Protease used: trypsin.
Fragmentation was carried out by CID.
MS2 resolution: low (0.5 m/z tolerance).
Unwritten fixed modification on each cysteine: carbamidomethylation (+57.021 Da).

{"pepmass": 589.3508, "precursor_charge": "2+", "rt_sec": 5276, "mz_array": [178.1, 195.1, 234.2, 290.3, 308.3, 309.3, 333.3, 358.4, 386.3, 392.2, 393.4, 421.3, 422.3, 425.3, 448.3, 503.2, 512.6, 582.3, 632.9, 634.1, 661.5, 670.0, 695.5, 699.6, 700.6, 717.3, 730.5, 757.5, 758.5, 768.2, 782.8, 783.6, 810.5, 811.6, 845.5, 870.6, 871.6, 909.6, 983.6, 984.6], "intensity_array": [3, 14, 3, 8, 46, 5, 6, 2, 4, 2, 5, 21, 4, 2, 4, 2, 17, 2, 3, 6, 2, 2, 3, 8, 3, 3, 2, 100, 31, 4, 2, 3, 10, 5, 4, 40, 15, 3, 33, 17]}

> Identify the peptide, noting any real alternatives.
  GHLLPVIDVSK: confident

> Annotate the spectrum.
178.1 b2-NH3; 195.1 b2; 234.2 y2; 290.3 b3-H2O; 308.3 b3; 333.3 y3; 393.4 a4; 421.3 b4; 422.3 b4 isotope; 448.3 y4; 730.5 b7; 757.5 y7; 758.5 y7 isotope; 845.5 b8; 870.6 y8; 871.6 y8 isotope; 983.6 y9; 984.6 y9 isotope

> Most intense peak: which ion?
You are looking at y7 at m/z 757.5, which corresponds to the last 7 residues (PVIDVSK), charge 1+.